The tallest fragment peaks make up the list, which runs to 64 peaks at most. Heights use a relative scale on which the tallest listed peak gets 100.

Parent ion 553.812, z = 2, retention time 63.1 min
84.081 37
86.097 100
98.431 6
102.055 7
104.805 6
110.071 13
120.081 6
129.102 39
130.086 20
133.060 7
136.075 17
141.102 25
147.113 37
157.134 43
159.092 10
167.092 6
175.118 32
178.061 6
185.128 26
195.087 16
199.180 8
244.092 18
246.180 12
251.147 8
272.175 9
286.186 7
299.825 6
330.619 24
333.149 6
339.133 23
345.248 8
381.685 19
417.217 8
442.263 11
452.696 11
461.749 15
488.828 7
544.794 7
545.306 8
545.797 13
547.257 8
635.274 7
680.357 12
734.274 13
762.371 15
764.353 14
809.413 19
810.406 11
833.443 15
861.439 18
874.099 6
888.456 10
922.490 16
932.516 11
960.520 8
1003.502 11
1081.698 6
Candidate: ALIEAGANVVK with a sodium ion in place of a proton (+21.982 Da); the site is not settled
Match probability: 90%
Annotation: 147.11: y1, 246.18: y2, 345.25: y3, 809.41: y8, 922.49: y9, 461.75: y9++, 185.13: b2, 762.37: b8, 861.44: b9, 960.52: b10, 129.10: y1-H2O, 130.09: y1-NH3, 442.26: y4-NH3, 157.13: a2, 833.44: a9, 932.52: a10, 545.31: precursor-NH3++, 84.08: imm(K-NH3), 86.10: imm(L/I)

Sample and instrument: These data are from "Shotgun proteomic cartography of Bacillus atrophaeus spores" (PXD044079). Sample organism: Bacillus atrophaeus ATCC 9372. Recorded for this sample: strain: ATCC 9372; material: spores; extract: SDS-PAGE single band, trypsin digest. Proteins were subjected to digestion with trypsin. Mass spectrometer: Q Exactive HF.